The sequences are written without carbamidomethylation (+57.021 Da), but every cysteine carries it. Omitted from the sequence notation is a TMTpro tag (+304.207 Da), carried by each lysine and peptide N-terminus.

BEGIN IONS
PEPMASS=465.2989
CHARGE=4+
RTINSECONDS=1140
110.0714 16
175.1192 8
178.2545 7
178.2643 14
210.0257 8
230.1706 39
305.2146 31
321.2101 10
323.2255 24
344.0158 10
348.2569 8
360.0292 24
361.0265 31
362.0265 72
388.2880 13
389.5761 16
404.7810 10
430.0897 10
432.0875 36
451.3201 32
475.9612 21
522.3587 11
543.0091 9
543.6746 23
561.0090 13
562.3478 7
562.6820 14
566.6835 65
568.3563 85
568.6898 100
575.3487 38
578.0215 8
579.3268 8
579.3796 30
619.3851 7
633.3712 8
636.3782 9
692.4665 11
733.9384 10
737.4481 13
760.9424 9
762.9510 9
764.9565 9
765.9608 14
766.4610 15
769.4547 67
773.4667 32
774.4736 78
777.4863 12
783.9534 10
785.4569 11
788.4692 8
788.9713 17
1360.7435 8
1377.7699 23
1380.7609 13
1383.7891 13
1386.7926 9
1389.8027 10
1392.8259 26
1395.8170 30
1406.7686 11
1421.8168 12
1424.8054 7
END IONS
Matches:
#1 AKSRDIGAK	0.90
Modifications: only the fixed ones | Chemical formula: C63[13C]21H147N17[15N]6O22 | Calculated monoisotopic mass: 1857.1618 Da | Intensity explained: 14% | Bond coverage: 5 of 8 | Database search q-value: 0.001 | Residues the ladder does not order: A1-K2, S3-D5
Peak annotations: 305.21: intact tag | 348.26: a1 | 389.58: b5+++ | 404.78: b2++ | 451.32: y1 | 522.36: y2 | 562.35: y3-NH3 | 575.35: b5-NH3++ | 579.38: y3 | 692.47: y4

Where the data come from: This one is from Mus musculus. Experimental condition: material: heart. Peptides were generated by digestion with trypsin. Mass spectrometer Orbitrap Fusion Lumos, fragmentation HCD.